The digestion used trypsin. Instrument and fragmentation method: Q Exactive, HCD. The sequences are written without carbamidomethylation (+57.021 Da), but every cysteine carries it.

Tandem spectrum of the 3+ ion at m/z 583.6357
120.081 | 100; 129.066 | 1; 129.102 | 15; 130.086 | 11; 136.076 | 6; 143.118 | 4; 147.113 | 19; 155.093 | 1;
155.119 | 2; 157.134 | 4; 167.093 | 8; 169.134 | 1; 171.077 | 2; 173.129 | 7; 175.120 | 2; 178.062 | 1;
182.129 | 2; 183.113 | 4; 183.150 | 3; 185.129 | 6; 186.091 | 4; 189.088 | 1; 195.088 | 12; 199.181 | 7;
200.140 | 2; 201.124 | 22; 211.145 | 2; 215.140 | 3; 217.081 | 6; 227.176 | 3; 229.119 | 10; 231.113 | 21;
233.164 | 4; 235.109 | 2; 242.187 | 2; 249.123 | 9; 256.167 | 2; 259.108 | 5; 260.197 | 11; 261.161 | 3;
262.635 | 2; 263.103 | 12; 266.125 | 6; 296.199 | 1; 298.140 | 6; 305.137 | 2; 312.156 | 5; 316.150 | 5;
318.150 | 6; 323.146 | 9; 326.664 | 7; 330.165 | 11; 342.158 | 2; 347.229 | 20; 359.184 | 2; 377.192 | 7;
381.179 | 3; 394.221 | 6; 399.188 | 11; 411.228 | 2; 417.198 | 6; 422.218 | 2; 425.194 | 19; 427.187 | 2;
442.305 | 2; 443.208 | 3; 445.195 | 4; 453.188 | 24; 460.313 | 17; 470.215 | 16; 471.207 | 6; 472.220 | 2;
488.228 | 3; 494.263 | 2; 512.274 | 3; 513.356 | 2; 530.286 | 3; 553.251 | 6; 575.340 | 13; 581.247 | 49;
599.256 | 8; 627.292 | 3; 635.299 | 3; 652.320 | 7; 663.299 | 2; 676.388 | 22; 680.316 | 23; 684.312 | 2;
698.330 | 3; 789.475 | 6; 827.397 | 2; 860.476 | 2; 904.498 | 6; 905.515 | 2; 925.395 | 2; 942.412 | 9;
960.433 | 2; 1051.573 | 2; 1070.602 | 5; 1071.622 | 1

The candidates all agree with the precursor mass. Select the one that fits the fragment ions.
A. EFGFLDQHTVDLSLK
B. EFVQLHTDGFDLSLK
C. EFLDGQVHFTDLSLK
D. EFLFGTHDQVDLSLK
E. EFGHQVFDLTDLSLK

(E)

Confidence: confident, 99%
Peak labels: [(120.08, "immonium F"), (581.25, "b5-H2O"), (453.19, "b4-H2O"), (680.32, "b6-H2O"), (201.12, "int. LS"), (676.39, "y6"), (347.23, "y3"), (147.11, "y1"), (460.31, "y4"), (470.22, "int. FGHQ"), (129.10, "y1-H2O"), (575.34, "y5"), (195.09, "int. GH"), (263.10, "int. FD"), (260.20, "y2"), (130.09, "y1-NH3"), (330.17, "int. DLT"), (229.12, "int. DL"), (323.15, "int. GHQ"), (942.41, "b8-H2O"), (249.12, "a2"), (167.09, "int. GH-CO"), (599.26, "b5"), (173.13, "int. LS-CO"), (298.14, "int. DLS-H2O"), (266.13, "int. HQ"), (417.20, "int. TDLS"), (217.08, "int. TD"), (904.50, "y8"), (789.48, "y7"), (316.15, "int. DLS"), (259.11, "b2-H2O"), (312.16, "int. DLT-H2O"), (445.20, "int. DLTD"), (183.11, "int. LS-H2O"), (215.14, "int. LT"), (698.33, "b6"), (235.11, "int. FD-CO"), (342.16, "int. FGH"), (960.43, "b8"), (242.19, "y2-H2O"), (1051.57, "y9"), (442.31, "y4-H2O"), (422.22, "int. GHQV"), (189.09, "int. TD-CO")]